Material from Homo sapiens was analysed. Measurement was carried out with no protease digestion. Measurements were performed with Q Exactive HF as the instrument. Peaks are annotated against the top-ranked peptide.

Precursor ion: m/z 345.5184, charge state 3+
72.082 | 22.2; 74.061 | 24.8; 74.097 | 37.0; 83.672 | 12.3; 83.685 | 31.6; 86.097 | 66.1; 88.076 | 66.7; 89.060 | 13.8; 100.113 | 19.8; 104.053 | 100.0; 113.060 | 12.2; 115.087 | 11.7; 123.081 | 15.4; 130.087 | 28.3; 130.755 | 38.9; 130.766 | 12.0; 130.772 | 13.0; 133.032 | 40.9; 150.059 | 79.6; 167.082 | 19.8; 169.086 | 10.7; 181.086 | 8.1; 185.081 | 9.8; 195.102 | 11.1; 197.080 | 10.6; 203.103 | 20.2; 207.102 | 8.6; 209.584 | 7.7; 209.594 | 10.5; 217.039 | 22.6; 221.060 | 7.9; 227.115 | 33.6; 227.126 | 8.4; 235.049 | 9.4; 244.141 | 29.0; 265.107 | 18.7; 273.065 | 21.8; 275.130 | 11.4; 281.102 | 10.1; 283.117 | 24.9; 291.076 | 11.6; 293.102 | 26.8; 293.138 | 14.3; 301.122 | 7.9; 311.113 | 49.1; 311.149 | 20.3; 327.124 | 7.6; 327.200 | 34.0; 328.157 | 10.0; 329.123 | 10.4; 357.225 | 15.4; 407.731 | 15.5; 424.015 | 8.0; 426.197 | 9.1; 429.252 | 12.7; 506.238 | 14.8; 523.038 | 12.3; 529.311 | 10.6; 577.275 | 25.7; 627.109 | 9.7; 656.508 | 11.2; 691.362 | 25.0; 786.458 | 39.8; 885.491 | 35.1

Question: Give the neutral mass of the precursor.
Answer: 1033.533 Da, which is the difference m/z − 1.00728 multiplied by 3.

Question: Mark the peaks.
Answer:
y1 +M: 150.059
y4 +REA: 506.238
y5 +A: 577.275
b2 +SR: 244.141
b3 +L: 357.225
b5 +TA: 529.311
b7^2 +RE: 407.731
b8 +A: 885.491
b2-NH3: 227.115
imm. T: 74.061
imm. L/I: 86.097
imm. M: 104.053

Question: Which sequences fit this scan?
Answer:
* SRLTAREAM, probability 0.99

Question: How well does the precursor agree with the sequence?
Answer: m/z (calc) = 345.5186; error = -0.5 ppm.

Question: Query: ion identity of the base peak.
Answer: The peak at m/z 104.053 is imm. M: the immonium ion of methionine.